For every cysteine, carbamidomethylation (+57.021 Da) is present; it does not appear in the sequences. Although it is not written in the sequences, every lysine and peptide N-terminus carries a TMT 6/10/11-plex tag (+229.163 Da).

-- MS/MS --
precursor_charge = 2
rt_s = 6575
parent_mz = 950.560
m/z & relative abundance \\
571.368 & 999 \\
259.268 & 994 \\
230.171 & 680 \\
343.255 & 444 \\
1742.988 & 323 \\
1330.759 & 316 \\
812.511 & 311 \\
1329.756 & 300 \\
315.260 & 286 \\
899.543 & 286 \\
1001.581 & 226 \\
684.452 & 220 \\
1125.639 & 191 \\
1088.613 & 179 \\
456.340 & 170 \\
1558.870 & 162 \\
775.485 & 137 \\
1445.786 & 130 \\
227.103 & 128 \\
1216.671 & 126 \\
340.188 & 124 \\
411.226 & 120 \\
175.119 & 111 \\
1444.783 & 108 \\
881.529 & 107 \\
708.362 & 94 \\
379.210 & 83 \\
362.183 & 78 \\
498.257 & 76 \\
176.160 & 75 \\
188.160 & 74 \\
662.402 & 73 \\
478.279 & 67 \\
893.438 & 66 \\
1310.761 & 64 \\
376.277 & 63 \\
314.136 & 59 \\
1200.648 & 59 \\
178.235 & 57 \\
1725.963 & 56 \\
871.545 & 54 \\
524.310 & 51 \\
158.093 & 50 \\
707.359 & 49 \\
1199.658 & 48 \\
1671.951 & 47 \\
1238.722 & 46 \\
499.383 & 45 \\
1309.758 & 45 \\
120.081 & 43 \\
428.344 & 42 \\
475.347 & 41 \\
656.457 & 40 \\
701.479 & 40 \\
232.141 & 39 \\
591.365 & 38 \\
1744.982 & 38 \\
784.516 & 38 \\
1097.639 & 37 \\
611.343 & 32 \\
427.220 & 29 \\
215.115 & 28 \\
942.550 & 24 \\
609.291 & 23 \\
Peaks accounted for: y1 = 175.119, y2 = 232.141, y3 = 379.210, y4 = 478.279, y5 = 591.365, y6 = 662.402, y7 = 775.485, y9 = 1001.581, y10 = 1088.613, y11 = 1216.671, y12 = 1329.756, y13 = 1444.783, b1 = 343.255, b2 = 456.340, b3 = 571.368, b4 = 684.452, b5 = 812.511, b6 = 899.543, b8 = 1125.639, b9 = 1238.722, b10 = 1309.758, y1-NH3 = 158.093, y2-NH3 = 215.115, y3-NH3 = 362.183, b6-H2O = 881.529, a1 = 315.260, a2 = 428.344, a4 = 656.457, a5 = 784.516, a6 = 871.545, a8 = 1097.639, internal PE = 227.103, internal SPE = 314.136, internal PEL = 340.188, internal PELA = 411.226, internal SPEL = 427.220, internal PELAI = 524.310, imm(F) = 120.081, whole tag = 230.171, b10 13C = 1310.761, y12 13C = 1330.759, y13 13C = 1445.786
Proposed sequence: LLDIQSPELAIVFGR [very strong]
Molecular formula: C85[13C]4H147N20[15N]O24; Calculated monoisotopic mass: 1899.1032 Da; Matched intensity: 73%; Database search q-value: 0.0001; Organism: Bacillus subtilis; Order taken from the database: P7-E8

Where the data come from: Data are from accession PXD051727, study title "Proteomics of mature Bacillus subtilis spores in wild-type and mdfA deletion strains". Sample from Bacillus subtilis PY79. Sample details: strain: PY79; material: mature spores; extract: high pH reversed-phase peptide fraction; fraction: 6. The protease used was trypsin. MS instrument: Orbitrap Fusion.